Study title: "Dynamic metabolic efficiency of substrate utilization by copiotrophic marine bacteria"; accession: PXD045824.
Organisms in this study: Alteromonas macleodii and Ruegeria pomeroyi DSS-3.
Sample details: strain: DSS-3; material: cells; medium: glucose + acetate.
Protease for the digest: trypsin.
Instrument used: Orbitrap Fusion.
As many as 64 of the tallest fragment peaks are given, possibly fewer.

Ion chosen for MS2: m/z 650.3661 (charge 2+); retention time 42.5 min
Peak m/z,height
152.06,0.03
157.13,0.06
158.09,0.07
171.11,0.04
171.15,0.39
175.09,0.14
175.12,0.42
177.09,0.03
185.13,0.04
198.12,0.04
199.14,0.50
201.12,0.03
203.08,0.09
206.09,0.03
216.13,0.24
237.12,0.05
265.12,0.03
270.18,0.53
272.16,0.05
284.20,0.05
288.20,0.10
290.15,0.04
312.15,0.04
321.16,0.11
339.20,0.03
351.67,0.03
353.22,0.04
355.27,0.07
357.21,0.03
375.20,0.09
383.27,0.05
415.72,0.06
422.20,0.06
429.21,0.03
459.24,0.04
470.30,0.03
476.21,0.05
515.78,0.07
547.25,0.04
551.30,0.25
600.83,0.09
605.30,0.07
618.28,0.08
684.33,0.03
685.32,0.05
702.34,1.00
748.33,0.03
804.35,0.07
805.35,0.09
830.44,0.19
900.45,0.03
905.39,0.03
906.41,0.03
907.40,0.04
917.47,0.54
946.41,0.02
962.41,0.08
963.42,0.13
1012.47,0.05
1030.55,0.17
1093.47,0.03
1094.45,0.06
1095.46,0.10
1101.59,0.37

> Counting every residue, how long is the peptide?
It contains 12 residues.

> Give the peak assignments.
ion	m/z
y1+	175.12
y3+	375.20
y6+	702.34
y6++	351.67
y7+	830.44
y7++	415.72
y8+	917.47
y8++	459.24
y9+	1030.55
y9++	515.78
y10+	1101.59
y10++	551.30
y11++	600.83
b2+	199.14
b3+	270.18
b4+	383.27
b5+	470.30
y1-NH3+	158.09
y6-H2O+	684.33
y6-NH3+	685.32
y8-NH3+	900.45
a2+	171.15
a4+	355.27
int AL-CO	157.13
int VA	171.11
int AL	185.13
int SK-H2O	198.12
int LS	201.12
int SK	216.13
int ALS	272.16
int VAL	284.20

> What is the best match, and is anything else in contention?
  VVALSKPTEAER 99%

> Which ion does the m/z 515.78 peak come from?
The peak at m/z 515.78 is assigned to y9++, which represents the last 9 residues (LSKPTEAER), charge 2+.